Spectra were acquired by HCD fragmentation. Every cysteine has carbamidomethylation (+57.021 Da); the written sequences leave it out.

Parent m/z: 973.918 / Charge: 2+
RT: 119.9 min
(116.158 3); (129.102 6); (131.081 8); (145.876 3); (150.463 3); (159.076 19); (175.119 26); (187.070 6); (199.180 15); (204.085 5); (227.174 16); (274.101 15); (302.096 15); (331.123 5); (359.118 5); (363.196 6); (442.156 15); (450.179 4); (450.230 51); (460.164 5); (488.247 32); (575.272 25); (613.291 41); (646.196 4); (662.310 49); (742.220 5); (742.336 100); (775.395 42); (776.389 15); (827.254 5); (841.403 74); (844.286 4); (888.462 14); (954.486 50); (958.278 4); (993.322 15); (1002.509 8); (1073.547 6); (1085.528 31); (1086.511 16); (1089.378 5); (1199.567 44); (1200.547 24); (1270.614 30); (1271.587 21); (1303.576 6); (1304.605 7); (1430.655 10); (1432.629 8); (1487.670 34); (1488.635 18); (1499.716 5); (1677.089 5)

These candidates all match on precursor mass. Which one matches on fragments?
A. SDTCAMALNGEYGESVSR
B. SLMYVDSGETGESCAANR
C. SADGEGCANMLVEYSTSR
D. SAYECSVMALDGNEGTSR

SADGEGCANMLVEYSTSR, candidate C. Matched b and y ions: 2 for A, 1 for B, 15 for C and 3 for D.

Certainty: 99%
Ions assigned:
- y1, 175.119
- y3, 363.196
- y4, 450.230
- y5, 613.291
- y6, 742.336
- y7, 841.403
- y8, 954.486
- y9, 1085.528
- y10, 1199.567
- y11, 1270.614
- y13, 1487.670
- b2, 159.076
- b3, 274.101
- b4, 331.123
- b5, 460.164
- b5-H2O, 442.156
- b9-H2O, 844.286
- a2, 131.081
- internal AD, 187.070
- internal DGE, 302.096
- internal DGEG, 359.118